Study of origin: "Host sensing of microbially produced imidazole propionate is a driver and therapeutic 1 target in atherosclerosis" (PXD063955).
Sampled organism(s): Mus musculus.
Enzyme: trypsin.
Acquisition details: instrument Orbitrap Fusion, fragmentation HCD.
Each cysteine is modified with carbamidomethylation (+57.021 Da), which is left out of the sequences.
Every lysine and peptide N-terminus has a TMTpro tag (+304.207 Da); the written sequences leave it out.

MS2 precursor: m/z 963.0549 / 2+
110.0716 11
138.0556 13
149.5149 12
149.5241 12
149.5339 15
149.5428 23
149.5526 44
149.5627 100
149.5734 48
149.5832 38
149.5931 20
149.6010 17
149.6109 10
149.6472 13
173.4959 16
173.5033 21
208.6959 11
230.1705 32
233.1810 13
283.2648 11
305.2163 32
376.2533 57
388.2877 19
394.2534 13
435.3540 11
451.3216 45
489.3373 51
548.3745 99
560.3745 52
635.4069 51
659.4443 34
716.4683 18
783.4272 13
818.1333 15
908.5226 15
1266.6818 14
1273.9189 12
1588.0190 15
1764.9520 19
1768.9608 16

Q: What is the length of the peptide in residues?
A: Number of residues: 13.

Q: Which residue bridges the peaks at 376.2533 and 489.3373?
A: The peaks are 113.0840 apart, matching leucine or isoleucine (L/I) with residue mass 113.0841.

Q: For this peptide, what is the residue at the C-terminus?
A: Residue: lysine (K).

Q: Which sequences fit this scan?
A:
1. ALAVGATECISPK | 99%

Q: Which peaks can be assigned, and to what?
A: [(451.32, "y1"), (548.37, "y2"), (635.41, "y3"), (908.52, "y5"), (1266.68, "y9"), (376.25, "b1"), (489.34, "b2"), (560.37, "b3"), (659.44, "b4"), (716.47, "b5"), (305.22, "tag ion")]

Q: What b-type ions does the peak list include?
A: b1, b2, b3, b4 and b5.